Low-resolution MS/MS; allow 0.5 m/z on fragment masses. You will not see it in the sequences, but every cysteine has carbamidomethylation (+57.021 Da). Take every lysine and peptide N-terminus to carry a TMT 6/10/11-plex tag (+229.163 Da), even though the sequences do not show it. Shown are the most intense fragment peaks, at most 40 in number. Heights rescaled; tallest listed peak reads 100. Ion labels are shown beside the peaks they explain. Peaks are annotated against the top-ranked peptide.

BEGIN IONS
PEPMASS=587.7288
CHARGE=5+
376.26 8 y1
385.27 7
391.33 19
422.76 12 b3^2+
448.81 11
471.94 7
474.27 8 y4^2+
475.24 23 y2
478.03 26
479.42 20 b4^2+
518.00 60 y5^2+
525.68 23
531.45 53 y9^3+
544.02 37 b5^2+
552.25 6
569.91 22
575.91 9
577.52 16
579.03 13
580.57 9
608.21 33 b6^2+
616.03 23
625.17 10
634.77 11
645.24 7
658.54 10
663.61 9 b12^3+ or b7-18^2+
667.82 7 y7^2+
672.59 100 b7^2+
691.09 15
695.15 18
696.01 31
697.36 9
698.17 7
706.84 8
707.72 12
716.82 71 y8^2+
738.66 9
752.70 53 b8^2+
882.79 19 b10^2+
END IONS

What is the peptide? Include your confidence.
QKELEQECPYHSKDVK
Confidence in the match: secure

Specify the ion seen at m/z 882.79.
The ion observed at m/z 882.79 is b10^2+. It represents the first 10 residues (QKELEQECPY), charge 2+.

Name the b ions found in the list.
b3, b4, b5, b6, b7, b8 and b10.

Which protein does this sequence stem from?
Prolyl 3,4-dihydroxylase TPA1 (TPA1, P40032), residues 385 to 400.

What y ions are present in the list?
y1, y2, y4, y5, y7, y8 and y9.